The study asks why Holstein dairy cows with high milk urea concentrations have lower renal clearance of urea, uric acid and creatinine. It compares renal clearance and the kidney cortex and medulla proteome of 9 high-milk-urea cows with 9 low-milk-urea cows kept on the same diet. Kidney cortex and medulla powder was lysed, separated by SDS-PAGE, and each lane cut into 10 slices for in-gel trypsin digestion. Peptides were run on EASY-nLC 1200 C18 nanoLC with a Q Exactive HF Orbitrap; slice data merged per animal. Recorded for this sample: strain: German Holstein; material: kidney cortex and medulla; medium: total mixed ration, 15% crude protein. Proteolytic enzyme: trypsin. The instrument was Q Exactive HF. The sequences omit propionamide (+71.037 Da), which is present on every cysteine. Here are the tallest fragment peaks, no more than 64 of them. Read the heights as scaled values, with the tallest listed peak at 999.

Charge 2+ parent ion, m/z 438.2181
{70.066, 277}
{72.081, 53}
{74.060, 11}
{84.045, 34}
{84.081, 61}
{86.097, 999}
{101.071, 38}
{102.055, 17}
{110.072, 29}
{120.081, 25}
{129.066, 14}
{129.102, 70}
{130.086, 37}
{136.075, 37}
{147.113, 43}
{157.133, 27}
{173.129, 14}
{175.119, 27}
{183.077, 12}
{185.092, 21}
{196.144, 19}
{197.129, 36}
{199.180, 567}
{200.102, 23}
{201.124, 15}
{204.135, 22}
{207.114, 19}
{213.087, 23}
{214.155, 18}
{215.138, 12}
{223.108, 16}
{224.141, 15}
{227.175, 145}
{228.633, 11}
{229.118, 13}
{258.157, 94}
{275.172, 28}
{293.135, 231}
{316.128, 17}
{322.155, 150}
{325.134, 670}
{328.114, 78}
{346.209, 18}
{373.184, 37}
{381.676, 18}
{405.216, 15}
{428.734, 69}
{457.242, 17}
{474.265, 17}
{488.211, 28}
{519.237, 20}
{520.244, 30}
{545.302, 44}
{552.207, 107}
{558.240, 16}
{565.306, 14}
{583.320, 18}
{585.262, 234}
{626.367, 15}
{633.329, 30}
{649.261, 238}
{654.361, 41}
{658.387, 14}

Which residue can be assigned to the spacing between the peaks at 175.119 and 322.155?
The separation is 147.036, consistent with methionine (M) with oxidation at residue mass 147.035.

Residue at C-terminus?
It is arginine (R).

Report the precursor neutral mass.
That works out to 874.422 Da: (m/z − 1.00728) × 2.

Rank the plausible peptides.
- LLPDDM(ox)R, probability 98%

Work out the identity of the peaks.
86.10 immonium L/I | 325.13 y5++ | 199.18 a2 | 70.07 immonium P | 649.26 y5 | 585.26 y5-CH4SO | 293.14 y5-CH4SO++ | 322.16 y2 | 227.18 b2 | 552.21 y4 | 258.16 y2-CH4SO | 328.11 int. PDD | 373.18 y3-CH4SO | 488.21 y4-CH4SO | 175.12 y1 | 213.09 int. PD | 185.09 int. PD-CO | 381.68 y6++ | 316.13 y5-H2O++
Apparently also in the isolation window: LRPESALAQAQK (3+, m/z 437.92): 147.11 y1 | 275.17 y2 | 346.21 y3 | 474.27 y4 | 545.30 y5 | 583.32 b5 | 654.36 b6 | 658.39 y6